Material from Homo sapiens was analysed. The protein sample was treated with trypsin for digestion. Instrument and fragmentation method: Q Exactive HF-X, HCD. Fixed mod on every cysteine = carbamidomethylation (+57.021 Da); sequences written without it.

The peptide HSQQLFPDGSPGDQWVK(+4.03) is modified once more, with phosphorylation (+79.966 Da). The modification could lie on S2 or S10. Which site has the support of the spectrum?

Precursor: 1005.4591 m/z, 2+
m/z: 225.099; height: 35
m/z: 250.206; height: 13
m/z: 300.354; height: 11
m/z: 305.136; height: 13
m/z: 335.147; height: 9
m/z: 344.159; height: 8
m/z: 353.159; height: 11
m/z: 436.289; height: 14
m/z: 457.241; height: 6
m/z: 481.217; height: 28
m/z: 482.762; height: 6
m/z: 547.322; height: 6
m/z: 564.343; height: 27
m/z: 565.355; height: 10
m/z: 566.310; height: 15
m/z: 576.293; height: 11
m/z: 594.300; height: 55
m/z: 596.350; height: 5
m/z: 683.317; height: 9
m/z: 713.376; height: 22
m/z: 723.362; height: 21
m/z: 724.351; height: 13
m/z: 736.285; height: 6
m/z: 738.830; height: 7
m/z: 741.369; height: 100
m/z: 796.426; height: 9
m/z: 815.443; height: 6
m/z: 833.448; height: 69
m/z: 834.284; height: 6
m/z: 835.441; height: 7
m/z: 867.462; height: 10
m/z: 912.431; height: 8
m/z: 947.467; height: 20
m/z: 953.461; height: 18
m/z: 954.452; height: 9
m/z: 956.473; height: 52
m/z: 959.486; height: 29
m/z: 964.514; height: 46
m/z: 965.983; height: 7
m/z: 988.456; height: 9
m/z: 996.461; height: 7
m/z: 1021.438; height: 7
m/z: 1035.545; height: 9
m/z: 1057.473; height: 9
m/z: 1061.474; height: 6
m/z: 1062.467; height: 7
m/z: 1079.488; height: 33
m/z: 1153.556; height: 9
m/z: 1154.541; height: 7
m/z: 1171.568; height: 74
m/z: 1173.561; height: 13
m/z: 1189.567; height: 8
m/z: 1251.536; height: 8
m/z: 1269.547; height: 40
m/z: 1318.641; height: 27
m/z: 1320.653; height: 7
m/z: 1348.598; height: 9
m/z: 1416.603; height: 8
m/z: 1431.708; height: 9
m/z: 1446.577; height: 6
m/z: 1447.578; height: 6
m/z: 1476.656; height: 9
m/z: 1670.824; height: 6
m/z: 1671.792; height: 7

What is seen for b5 at 594.300, b6 at 741.369 and y11 at 1269.547 fits S10 and does not fit S2. The site is S10: HSQQLFPDGS(+79.97)PGDQWVK(+4.03).

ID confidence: confident
Matched peaks: 250.21 is y2 | 436.29 is y3 | 564.34 is y4 | 833.45 is y7 | 1057.47 is y9 | 1269.55 is y11 | 1416.60 is y12 | 225.10 is b2 | 353.16 is b3 | 481.22 is b4 | 594.30 is b5 | 741.37 is b6 | 953.46 is b8 | 1446.58 is b13 | 547.32 is y4-NH3 | 815.44 is y7-H2O | 959.49 is y9-H3PO4 | 1171.57 is y11-H3PO4 | 1251.54 is y11-H2O | 1318.64 is y12-H3PO4 | 1431.71 is y13-H3PO4 | 335.15 is b3-H2O | 576.29 is b5-H2O | 723.36 is b6-H2O | 724.35 is b6-NH3 | 1079.49 is b10-H3PO4 | 1348.60 is b13-H3PO4 | 1476.66 is b14-H3PO4 | 738.83 is b14-H3PO4^2 | 566.31 is a5 | 713.38 is a6 | 956.47 is parent-H3PO4^2 | 996.46 is parent-H2O^2 | 344.16 is int(SQQ) | 457.24 is int(SQQL) | 683.32 is int(PGDQWV) | 1447.58 is b13 iso1